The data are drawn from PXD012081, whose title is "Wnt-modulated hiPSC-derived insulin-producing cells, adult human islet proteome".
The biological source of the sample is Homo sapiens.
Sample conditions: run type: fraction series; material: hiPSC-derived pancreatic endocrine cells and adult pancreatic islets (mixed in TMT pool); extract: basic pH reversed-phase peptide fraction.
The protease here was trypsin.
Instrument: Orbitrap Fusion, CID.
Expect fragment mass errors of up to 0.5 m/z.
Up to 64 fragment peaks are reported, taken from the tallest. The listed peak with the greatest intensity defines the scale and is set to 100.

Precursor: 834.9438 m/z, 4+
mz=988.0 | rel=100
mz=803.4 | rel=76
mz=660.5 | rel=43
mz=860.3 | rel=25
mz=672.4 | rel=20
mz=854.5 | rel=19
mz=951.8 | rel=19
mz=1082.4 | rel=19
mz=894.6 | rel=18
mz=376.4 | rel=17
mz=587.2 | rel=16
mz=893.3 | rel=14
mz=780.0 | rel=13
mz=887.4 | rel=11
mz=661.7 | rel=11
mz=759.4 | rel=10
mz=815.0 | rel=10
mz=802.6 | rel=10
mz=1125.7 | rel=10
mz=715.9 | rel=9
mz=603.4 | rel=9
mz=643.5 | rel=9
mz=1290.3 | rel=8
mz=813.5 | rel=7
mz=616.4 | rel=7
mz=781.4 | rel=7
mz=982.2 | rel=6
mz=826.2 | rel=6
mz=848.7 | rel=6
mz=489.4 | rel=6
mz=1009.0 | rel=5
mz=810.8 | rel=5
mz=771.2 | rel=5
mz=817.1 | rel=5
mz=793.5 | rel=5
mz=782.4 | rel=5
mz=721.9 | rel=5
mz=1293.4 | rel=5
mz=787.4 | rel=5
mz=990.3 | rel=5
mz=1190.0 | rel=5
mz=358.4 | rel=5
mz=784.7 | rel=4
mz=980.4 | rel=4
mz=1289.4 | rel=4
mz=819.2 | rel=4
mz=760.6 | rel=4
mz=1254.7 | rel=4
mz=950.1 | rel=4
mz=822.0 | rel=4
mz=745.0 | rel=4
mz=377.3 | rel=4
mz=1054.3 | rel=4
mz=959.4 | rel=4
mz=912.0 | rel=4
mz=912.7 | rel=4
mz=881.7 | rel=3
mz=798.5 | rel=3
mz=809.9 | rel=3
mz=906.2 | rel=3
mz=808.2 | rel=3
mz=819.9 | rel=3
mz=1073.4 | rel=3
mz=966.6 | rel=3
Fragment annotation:
y1 +K(tmt)	376.4
y2 +I	489.4
y3 +N	603.4
y4 +G	660.5
y5 +V	759.4
y10^2	661.7
b6^2	587.2
b8^2 +GL	672.4
b9^2 +S	715.9
b10^2 +E	780.0
b12^2 +TQ	894.6
b13^2 +N	951.8
b16^2 +GGM(ox)	1082.4
b17^2 +S	1125.7
y4-NH3	643.5
y24-H2O^3 or b24^3	988.0
y1 isotope	377.3
y5 isotope	760.6
Assignment: (tmt)-QK(tmt)PM(ox)NVGLSETQNGGM(ox)SQEAVGNIK(tmt)
Match confidence: 99%
Calculated mass: 3335.7422 Da
Precursor mass error: +1.2 ppm
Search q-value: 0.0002
Organism: Homo sapiens
Observed mass: 3335.746 Da